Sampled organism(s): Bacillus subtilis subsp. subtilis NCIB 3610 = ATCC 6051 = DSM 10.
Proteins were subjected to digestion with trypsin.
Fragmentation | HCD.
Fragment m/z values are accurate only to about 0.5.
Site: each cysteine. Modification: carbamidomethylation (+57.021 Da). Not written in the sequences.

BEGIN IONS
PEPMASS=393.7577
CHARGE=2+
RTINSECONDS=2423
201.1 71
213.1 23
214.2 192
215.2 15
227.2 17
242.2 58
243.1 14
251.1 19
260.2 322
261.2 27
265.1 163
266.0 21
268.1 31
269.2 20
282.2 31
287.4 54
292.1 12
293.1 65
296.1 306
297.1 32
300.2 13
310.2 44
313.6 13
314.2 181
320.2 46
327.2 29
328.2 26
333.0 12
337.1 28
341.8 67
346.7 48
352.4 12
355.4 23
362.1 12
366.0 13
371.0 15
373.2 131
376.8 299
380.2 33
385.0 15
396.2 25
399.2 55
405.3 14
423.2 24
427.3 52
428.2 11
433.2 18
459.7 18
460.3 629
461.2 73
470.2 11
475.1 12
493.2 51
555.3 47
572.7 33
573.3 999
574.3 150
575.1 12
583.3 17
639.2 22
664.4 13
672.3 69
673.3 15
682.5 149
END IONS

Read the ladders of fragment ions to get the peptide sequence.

Taking the precursor at m/z 393.7577 with its charge of 2+, we get a neutral mass of 785.501 Da.

From a start of water plus a proton (19.018), the y ions read from the C-terminal end:
y2 260.2: +241.2 = a gap, perhaps K/Q + L/I
y3 373.2: +113.0 = L/I
y4 460.3: +87.1 = S
y5 573.3: +113.0 = L/I
y6 672.3: +99.0 = V
From the last y ion to the whole peptide (MH+): 114.2 = N

b series, reading in from the N-terminus, initial value a proton (1.007):
b2 214.2: +213.2 = a gap, perhaps G + R, or N + V
b3 327.2: +113.0 = L/I

Sequence with mass gaps: NVLSL<241.2>. L stands for leucine or isoleucine, which have the same mass.

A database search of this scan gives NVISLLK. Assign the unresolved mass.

241.2 Da is LK, whose residues add up to 241.179.
Calculated mass 785.501 Da; observed 785.501 Da.

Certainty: 99%
Fragment ions: 214.2 b2+; 242.2 y2-H2O+; 260.2 y2+; 310.2 b3-NH3+; 327.2 b3+; 373.2 y3+; 396.2 b4-H2O+; 460.3 y4+; 461.2 y4+ isotope; 555.3 y5-H2O+; 573.3 y5+; 574.3 y5+ isotope; 672.3 y6+; 673.3 y6+ isotope